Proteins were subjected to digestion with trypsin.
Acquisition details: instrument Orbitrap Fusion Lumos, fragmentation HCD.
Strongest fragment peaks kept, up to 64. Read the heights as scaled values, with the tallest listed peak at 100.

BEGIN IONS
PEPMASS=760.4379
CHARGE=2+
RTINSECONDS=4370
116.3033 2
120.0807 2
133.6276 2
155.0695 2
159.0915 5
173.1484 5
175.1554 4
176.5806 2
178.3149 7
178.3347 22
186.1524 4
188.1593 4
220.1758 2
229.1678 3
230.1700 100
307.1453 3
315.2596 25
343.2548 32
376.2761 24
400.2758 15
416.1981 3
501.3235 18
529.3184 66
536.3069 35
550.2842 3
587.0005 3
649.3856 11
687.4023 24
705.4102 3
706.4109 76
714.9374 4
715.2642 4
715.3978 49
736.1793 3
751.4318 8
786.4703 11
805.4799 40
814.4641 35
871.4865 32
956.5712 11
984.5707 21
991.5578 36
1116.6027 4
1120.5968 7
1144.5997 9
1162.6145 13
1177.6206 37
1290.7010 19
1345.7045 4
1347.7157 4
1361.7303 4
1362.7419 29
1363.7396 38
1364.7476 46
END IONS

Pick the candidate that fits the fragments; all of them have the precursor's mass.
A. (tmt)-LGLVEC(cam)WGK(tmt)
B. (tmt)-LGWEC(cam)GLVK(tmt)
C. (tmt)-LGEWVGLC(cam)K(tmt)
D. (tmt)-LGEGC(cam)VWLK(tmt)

C

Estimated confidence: confident
Identified fragments: 159.09 = imm(W), 230.17 = tag ion, 315.26 = a1, 343.25 = b1, 376.28 = y1, 400.28 = b2, 501.32 = a3, 529.32 = b3, 536.31 = y2, 649.39 = y3, 687.40 = a4, 706.41 = y4, 715.40 = b4, 751.43 = parent-H2O++, 786.47 = a5, 805.48 = y5, 814.46 = b5, 871.49 = b6, 956.57 = a7, 984.57 = b7, 991.56 = y6, 1116.60 = a8, 1120.60 = y7, 1144.60 = b8, 1177.62 = y8